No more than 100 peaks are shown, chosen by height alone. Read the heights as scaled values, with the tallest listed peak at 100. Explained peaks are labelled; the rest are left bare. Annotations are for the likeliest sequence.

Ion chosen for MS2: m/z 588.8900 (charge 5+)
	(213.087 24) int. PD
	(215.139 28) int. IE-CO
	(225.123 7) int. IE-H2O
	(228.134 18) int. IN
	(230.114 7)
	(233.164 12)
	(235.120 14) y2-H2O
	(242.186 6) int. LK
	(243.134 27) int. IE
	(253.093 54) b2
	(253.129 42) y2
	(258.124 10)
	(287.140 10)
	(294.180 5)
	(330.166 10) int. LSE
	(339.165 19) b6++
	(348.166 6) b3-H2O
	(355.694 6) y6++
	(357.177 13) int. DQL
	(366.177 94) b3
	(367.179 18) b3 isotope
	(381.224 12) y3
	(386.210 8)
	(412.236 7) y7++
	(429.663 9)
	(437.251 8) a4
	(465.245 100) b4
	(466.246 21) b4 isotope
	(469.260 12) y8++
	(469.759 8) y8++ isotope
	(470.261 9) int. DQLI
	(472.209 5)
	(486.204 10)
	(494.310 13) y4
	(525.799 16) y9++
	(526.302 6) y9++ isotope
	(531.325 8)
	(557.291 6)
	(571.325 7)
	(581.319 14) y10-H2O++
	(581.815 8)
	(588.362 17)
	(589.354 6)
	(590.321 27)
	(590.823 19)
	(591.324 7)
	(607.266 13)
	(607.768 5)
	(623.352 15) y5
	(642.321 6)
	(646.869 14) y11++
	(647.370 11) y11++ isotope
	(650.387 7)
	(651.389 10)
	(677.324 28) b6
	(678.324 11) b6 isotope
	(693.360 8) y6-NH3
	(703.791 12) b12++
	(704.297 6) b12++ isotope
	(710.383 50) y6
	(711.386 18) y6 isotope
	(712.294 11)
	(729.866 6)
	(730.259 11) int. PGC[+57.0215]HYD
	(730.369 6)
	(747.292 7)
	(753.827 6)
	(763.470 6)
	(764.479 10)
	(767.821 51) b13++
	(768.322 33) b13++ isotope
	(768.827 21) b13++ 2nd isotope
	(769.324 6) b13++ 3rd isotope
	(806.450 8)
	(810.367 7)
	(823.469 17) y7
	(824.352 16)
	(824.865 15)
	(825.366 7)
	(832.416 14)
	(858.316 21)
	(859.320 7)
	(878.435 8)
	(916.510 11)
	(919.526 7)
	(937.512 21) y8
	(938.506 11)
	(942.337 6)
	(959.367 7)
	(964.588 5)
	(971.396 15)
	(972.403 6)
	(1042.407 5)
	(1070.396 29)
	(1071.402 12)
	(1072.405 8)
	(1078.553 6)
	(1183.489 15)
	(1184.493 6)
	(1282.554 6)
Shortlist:
  DHLVPDPGC[+57.0215]HYDQLIEINLSELKPH via the M+1 peak, probability 0.75
  DHLVPDPGC[+57.0215]HYDQ[+0.9840]LIEINLSELKPH, probability 0.15
Protein match: Aconitate hydratase, mitochondrial (ACO2, Q99798); Position in protein: 324-348; Protein's organism: Homo sapiens; Measured neutral mass: 2939.414 Da (M+1 peak)

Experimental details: The sample originates from Homo sapiens. Recorded for this sample: material: cultured cells; medium: RPMI 1640 with 10% fetal calf serum. MS2 fragmentation method: HCD.